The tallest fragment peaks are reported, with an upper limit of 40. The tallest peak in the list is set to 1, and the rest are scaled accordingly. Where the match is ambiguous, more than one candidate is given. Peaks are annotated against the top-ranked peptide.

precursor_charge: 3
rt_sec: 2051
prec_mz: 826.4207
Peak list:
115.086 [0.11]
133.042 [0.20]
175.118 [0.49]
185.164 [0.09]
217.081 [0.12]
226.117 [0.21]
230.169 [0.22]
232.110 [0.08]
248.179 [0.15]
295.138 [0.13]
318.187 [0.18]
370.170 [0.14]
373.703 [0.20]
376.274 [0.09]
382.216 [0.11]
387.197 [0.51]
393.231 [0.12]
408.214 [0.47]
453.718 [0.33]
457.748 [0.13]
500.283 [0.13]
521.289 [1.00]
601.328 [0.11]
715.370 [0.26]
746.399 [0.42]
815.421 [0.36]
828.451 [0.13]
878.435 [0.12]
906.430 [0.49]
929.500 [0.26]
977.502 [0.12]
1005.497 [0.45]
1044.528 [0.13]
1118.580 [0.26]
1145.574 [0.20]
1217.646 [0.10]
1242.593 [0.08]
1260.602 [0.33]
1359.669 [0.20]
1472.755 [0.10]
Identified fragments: 175.118 is y1 +R, 387.197 is y3 +PD, 500.283 is y4 +L, 601.328 is y5 +T, 715.370 is y6 +N, 828.451 is y7 +L, 929.500 is y8 +T, 1044.528 is y9 +D, 1145.574 is y10 +T, 1260.602 is y11 +D, 1359.669 is y12 +V, 1472.755 is y13 +L, 393.231 is b1 +[TMT6plex]-Y, 521.289 is b2 +Q, 746.399 is b4 +PQ, 906.430 is b5 +C[Carbamidomethyl], 1005.497 is b6 +V, 1118.580 is b7 +L, 1217.646 is b8 +V, 370.170 is y3-17, 1242.593 is y11-18, 878.435 is a5, 977.502 is a6, 217.081 is internal DT, 226.117 is internal QP, 133.042 is imm(C(cam)), 230.169 is whole tag
ID: [TMT6plex]-YQPQC[Carbamidomethyl]VLVDTDTLNTLPDR
ID confidence: 99%
Theoretical neutral mass: 2476.2471 Da | Precursor error: -2.7 ppm | Peptide ends: one end was not made by the enzyme

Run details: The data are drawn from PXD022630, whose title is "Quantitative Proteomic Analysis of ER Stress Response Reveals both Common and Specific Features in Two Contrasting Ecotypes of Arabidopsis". Sample: Arabidopsis thaliana. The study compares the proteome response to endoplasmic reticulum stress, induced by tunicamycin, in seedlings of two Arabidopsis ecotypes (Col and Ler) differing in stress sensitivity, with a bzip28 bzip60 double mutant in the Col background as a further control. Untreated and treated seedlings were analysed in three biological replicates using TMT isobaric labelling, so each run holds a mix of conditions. Experimental condition: material: whole seedlings. Peptides were generated by digestion with trypsin. Acquisition details: instrument Q Exactive, fragmentation HCD.